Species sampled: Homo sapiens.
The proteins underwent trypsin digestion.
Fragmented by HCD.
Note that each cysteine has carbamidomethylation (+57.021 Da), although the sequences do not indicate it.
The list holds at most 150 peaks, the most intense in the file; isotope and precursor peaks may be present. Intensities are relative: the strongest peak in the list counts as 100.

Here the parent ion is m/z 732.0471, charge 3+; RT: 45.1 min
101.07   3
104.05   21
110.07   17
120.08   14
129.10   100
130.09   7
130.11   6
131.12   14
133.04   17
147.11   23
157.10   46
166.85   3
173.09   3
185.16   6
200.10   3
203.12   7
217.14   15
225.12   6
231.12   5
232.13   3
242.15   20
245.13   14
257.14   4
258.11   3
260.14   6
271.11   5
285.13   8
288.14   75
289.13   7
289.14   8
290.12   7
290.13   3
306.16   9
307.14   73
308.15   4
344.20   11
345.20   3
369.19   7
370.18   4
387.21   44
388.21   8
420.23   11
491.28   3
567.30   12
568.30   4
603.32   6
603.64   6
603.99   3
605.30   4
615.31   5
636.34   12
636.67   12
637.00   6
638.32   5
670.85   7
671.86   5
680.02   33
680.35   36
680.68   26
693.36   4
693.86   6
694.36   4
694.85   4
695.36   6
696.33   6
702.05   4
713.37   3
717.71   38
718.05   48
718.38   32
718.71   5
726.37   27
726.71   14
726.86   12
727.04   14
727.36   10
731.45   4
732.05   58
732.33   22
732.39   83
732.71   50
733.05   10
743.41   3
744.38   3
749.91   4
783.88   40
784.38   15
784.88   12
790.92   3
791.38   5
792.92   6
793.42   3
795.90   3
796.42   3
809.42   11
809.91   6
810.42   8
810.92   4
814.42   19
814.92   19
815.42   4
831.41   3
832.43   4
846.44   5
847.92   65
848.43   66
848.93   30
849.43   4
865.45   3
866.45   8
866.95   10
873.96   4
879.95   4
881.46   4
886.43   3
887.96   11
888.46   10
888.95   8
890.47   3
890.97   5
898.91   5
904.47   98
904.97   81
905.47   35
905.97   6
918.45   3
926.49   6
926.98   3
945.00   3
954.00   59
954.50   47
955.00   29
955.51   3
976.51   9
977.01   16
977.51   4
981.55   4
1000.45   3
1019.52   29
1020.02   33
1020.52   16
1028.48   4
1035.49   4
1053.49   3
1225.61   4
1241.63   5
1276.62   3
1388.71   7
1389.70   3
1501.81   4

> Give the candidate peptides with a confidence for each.
1) [Carbamyl]-IMVIKDIEREDIEFICK: 99%

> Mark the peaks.
m/z 104.05: Imm-M
m/z 120.08: Imm-F
m/z 129.10: a1
m/z 130.09: y1-NH3
m/z 130.11: a1 iso1
m/z 133.04: Imm-C(cam)
m/z 147.11: y1
m/z 157.10: b1
m/z 203.12: internal MV-CO
m/z 231.12: internal MV
m/z 260.14: a2
m/z 288.14: b2
m/z 289.13: y2-H2O
m/z 289.14: b2 iso1
m/z 290.12: y2-NH3
m/z 290.13: y2-H2O iso1
m/z 307.14: y2
m/z 308.15: y2 iso1
m/z 344.20: internal MVI
m/z 345.20: internal MVI iso1
m/z 387.21: b3
m/z 388.21: b3 iso1
m/z 420.23: y3
m/z 567.30: y4
m/z 568.30: y4 iso1
m/z 603.32: y14+++
m/z 605.30: y9++
m/z 636.34: y15+++
m/z 636.67: y15+++ iso1
m/z 637.00: y15+++ iso2
m/z 680.02: y16+++
m/z 680.35: y16+++ iso1
m/z 680.68: y16+++ iso2
m/z 693.36: b11++
m/z 693.86: b11++ iso1
m/z 694.36: b11++ iso2
m/z 696.33: y5
m/z 726.37: y11++
m/z 726.86: y11++ iso1
m/z 727.36: y11++ iso2
m/z 732.05: p+++
m/z 732.39: p+++ iso1
m/z 732.71: p+++ iso2
m/z 733.05: p+++ iso3
m/z 743.41: b6
m/z 749.91: b12++
m/z 783.88: y12++
m/z 784.38: y12++ iso1
m/z 784.88: y12++ iso2
m/z 809.42: y6
m/z 810.42: y6 iso1
m/z 814.42: b13++
m/z 814.92: b13++ iso1
m/z 815.42: b13++ iso2
m/z 847.92: y13++
m/z 848.43: y13++ iso1
m/z 848.93: y13++ iso2
m/z 849.43: y13++ iso3
m/z 887.96: b14++
m/z 888.46: b14++ iso1
m/z 888.95: b14++ iso2
m/z 904.47: y14++
m/z 904.97: y14++ iso1
m/z 905.47: y14++ iso2
m/z 905.97: y14++ iso3
m/z 954.00: y15++
m/z 954.50: y15++ iso1
m/z 955.00: y15++ iso2
m/z 955.51: y15++ iso3
m/z 1019.52: y16++
m/z 1020.02: y16++ iso1
m/z 1020.52: y16++ iso2
m/z 1053.49: y8